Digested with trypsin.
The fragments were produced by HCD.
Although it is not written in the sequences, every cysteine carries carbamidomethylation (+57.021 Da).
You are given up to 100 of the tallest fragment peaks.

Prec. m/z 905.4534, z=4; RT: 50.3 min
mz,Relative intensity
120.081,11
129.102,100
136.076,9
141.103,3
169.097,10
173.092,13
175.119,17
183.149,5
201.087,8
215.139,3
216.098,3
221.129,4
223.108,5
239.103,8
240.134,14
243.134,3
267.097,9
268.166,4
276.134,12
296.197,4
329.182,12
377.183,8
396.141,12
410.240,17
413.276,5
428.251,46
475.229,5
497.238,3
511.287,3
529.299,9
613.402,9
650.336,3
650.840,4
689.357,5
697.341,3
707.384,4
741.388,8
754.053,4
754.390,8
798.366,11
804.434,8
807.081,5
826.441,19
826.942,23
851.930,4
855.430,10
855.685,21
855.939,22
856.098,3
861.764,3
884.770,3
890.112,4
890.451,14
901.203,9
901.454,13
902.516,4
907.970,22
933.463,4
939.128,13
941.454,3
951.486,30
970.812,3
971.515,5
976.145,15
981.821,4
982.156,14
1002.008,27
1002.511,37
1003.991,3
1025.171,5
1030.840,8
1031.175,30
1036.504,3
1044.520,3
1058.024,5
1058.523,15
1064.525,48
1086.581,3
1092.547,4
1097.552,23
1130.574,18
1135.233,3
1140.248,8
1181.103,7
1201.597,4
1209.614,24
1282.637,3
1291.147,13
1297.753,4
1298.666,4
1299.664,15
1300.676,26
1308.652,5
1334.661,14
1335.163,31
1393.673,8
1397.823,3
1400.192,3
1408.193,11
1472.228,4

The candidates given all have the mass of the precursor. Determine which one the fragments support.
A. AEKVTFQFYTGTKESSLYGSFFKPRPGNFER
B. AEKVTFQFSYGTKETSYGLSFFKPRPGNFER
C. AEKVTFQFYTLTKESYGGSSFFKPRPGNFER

Option: B; peptide: AEKVTFQFSYGTKETSYGLSFFKPRPGNFER. Matched b and y ions by option: 19 for A, 27 for B and 18 for C.

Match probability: 0.99
Fragment assignments:
ion	m/z
y1	175.119
y12²⁺	741.388
y14²⁺	826.441
y15²⁺	907.970
y17²⁺	1002.008
y19²⁺	1130.574
y19³⁺	754.053
y20²⁺	1181.103
y21²⁺	1209.614
y22²⁺	1291.147
y23²⁺	1334.661
y23³⁺	890.112
y24²⁺	1408.193
y24³⁺	939.128
y25²⁺	1472.228
y25³⁺	981.821
y26³⁺	1030.840
y27³⁺	1064.525
y28³⁺	1097.552
y29³⁺	1140.248
b2	201.087
b3	329.182
b4	428.251
b5	529.299
b7	804.434
b8	951.486
b10	1201.597
y11-NH3²⁺	689.357
y18-NH3²⁺	1058.024
y22-NH3²⁺	1282.637
b4-H2O	410.240
b5-H2O	511.287
a2	173.092
p-NH3⁴⁺	901.203
internal FQ	276.134
internal TFQ	377.183
immonium F	120.081
immonium Y	136.076
y19³⁺ iso1	754.390
y14²⁺ iso1	826.942
y23³⁺ iso1	890.451
p-NH3⁴⁺ iso1	901.454
y25³⁺ iso1	982.156
y17²⁺ iso1	1002.511
y23²⁺ iso1	1335.163